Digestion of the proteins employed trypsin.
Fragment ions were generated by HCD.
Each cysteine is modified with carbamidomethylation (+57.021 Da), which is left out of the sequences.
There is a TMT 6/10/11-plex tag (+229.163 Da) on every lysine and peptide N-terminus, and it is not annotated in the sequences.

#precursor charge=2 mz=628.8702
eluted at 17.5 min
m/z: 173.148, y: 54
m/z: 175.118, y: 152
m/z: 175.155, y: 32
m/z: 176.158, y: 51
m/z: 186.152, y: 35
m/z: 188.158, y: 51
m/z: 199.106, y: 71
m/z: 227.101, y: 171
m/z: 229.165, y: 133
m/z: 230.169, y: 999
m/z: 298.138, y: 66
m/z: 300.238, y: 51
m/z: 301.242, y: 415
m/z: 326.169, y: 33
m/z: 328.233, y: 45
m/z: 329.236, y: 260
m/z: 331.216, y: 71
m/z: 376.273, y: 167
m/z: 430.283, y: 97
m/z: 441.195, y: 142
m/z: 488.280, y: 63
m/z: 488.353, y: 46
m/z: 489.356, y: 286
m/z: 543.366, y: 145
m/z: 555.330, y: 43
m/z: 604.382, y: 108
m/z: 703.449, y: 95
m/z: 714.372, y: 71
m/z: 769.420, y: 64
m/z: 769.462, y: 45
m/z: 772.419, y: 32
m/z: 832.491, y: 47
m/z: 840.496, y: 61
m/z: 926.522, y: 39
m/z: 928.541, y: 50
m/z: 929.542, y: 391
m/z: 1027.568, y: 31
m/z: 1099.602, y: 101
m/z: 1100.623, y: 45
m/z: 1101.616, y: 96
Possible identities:
1) TVLPEALER: very high, 99%
Elemental formula: C53[13C]4H98N13[15N]O17; Error: -6.4 ppm; Intensity explained: 35%; Specificity: one end was not made by the enzyme
Ions assigned: 175.12 y1, 230.17 intact tag, 331.22 b1, 430.28 b2, 488.28 y4, 543.37 b3, 714.37 y6, 769.46 b5, 840.50 b6, 926.52 y8